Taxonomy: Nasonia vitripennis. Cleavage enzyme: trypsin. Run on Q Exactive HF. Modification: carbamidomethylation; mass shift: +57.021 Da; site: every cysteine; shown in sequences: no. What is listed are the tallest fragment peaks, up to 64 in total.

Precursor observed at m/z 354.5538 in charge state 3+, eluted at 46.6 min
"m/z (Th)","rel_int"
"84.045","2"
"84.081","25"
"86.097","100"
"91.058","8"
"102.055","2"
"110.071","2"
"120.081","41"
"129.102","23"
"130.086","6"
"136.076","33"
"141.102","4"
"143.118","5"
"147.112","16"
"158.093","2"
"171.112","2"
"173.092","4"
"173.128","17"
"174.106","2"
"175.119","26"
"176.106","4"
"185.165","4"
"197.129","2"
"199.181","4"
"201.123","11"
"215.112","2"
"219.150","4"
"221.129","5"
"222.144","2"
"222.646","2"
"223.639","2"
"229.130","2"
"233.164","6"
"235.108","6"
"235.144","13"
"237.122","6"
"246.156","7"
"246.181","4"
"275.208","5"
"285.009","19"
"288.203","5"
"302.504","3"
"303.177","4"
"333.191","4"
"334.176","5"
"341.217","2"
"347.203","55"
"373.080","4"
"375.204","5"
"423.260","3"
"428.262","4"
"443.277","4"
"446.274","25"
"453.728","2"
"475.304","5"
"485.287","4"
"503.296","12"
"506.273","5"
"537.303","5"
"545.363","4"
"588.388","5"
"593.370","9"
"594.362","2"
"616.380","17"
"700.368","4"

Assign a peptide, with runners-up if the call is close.
  KFGIGLVTAR (near certain)

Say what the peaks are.
175.119 = y1, 246.156 = y2, 347.203 = y3, 174.106 = y3²⁺, 333.191 = b3, 446.274 = b4, 223.639 = b4²⁺, 503.296 = b5, 616.380 = b6, 158.093 = y1-NH3, 229.130 = y2-NH3, 428.262 = b4-H2O, 485.287 = b5-H2O, 475.304 = a5, 588.388 = a6, 143.118 = int GI-CO, 171.112 = int GI, 173.092 = int TA, 173.128 = int VT-CO, 201.123 = int VT, 341.217 = int GIGL, 375.204 = int FGIG, 84.081 = imm. K-NH3, 86.097 = imm. L/I, 120.081 = imm. F

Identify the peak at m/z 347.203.
m/z 347.203: y3, the last 3 residues (TAR), charge 1+.

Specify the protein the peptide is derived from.
Malate dehydrogenase (A0A7M7TEE0), residues 159 to 168; the same sequence is also encoded elsewhere (other genes: 1).